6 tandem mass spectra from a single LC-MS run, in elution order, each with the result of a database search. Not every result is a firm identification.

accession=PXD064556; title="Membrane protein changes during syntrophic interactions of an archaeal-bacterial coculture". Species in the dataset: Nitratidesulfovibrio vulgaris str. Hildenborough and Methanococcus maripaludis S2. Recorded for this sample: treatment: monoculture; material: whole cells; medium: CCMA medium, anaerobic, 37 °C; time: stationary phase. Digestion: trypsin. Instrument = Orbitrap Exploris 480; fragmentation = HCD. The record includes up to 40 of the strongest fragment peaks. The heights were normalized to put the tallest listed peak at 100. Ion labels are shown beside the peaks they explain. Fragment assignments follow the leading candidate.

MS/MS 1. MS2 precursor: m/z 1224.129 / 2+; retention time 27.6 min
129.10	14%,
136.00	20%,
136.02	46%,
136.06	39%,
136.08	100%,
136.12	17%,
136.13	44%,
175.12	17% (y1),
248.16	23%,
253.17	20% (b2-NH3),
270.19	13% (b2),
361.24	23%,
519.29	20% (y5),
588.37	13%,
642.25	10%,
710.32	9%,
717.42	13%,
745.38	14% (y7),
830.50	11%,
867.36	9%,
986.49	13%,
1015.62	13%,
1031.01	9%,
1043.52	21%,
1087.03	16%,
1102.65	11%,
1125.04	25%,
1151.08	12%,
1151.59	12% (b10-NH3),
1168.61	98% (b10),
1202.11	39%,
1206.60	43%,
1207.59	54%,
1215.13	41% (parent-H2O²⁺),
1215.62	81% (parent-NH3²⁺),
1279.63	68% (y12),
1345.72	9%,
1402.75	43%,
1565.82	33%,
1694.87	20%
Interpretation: LRPQVNTMIDQSFATPETATAR - possible

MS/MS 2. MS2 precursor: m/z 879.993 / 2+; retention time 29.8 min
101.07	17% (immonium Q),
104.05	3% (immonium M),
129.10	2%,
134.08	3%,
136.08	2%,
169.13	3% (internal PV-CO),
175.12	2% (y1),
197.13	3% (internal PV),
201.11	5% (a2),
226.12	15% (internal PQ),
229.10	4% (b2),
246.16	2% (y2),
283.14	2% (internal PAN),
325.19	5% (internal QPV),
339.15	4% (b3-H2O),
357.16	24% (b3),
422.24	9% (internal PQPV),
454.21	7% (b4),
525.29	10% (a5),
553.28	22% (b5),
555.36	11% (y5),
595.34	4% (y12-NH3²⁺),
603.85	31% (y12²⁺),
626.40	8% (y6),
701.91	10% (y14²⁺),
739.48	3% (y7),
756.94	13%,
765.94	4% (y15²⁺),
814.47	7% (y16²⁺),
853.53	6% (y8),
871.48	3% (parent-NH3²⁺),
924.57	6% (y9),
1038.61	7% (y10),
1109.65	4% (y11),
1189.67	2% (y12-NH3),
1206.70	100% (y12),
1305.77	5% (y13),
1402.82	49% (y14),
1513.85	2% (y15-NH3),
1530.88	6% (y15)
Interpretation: MPQPVPANANLAPLVAR - confident
Formula: C78H131N23O21S
Calculated monoisotopic mass: 1757.9611 Da
Matched intensity: 95%
Protein's organism: Methanococcus maripaludis
Order not shown by the fragments: P13-V15

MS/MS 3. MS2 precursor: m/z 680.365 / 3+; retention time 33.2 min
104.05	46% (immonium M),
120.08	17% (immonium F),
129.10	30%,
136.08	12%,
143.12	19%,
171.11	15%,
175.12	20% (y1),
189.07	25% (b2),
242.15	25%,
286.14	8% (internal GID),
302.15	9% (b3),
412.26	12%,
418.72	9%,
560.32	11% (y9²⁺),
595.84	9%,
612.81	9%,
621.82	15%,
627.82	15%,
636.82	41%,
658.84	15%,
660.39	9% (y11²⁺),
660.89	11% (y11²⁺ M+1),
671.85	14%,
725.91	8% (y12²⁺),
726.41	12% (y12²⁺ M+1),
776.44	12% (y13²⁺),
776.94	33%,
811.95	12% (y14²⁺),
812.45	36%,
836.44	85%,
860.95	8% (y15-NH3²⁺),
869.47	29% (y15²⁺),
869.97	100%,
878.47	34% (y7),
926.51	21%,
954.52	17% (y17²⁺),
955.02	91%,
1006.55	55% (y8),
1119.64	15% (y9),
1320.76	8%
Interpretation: MGIDATMSLLKGKEEFIR - confident
Formula: C89H151N23O27S2
Calculated monoisotopic mass: 2038.0591 Da
Matched intensity: 37%
Protein's organism: Methanococcus maripaludis
Order not shown by the fragments: S8-L9, G12-I17

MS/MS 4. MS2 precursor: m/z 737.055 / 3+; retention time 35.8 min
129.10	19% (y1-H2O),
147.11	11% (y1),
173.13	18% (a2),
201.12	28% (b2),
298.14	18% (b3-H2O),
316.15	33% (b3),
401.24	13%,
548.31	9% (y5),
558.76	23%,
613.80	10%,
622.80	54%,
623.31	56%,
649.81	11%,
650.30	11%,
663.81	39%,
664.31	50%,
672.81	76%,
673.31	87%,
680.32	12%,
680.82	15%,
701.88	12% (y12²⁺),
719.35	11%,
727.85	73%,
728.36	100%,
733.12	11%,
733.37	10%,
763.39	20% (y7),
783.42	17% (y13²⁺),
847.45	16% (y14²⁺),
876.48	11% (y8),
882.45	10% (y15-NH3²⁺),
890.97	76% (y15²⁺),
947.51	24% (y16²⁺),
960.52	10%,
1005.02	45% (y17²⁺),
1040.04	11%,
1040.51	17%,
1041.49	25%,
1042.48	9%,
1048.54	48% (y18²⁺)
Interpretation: LSDISQYLRQELSQSSNIK - confident
Formula: C94H157N27O34
Calculated monoisotopic mass: 2208.1386 Da
Matched intensity: 36%
Protein's organism: Methanococcus maripaludis
Order not shown by the fragments: L8-E11, S13-Q14, S15-I18

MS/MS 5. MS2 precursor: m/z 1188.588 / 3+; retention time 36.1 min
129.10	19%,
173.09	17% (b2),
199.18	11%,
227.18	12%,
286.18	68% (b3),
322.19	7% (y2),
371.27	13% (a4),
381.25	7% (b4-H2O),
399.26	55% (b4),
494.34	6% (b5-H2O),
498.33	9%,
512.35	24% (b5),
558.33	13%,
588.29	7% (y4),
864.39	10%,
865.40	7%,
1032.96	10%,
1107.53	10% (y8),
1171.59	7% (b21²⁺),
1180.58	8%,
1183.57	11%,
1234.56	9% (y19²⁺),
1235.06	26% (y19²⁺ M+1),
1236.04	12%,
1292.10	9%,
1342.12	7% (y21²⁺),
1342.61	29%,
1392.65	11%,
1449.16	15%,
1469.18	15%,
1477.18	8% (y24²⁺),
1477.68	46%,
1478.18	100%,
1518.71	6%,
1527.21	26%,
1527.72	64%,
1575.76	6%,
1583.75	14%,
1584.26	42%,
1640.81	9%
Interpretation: TALIIVGNVTNPESYDYSKLYDKDFEHEFR - probable
Formula: C162H239N39O52
Calculated monoisotopic mass: 3562.7256 Da
Matched intensity: 35%
Protein's organism: Methanococcus maripaludis
Order not shown by the fragments: T1-A2, G7-V9, T10-N11, P12-Y21, K23-E26, H27-E28, F29-R30

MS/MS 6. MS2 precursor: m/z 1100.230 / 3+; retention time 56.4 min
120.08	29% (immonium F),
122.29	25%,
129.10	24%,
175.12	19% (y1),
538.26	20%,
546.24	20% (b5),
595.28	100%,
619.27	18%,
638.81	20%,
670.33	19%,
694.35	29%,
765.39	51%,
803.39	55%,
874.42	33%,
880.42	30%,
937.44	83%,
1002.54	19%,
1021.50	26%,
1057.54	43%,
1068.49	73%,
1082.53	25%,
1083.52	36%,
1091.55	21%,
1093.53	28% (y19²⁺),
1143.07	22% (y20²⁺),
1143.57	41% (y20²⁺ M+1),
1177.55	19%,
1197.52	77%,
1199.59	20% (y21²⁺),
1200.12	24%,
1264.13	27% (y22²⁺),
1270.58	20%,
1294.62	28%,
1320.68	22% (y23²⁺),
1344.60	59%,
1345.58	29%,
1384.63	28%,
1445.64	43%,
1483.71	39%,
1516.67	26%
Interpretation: LTESDIIEIVDTVDDLSFEDTQKLGSIFR - probable
Formula: C145H232N34O53
Calculated monoisotopic mass: 3297.6504 Da
Matched intensity: 17%
Order not shown by the fragments: L1-D5, D11-F28
Further peaks fit a co-eluting peptide: KNMMNAIAFSSVMEQTATFEMGDAVGSFER (3+), giving 538.26 (y4); 595.28 (y5); 694.35 (y6); 765.39 (y7); 803.39 (b7); 880.42 (y8); 937.44 (y9); 1021.50 (b9); 1197.52 (y11); 1445.64 (y13); 1516.67 (y14)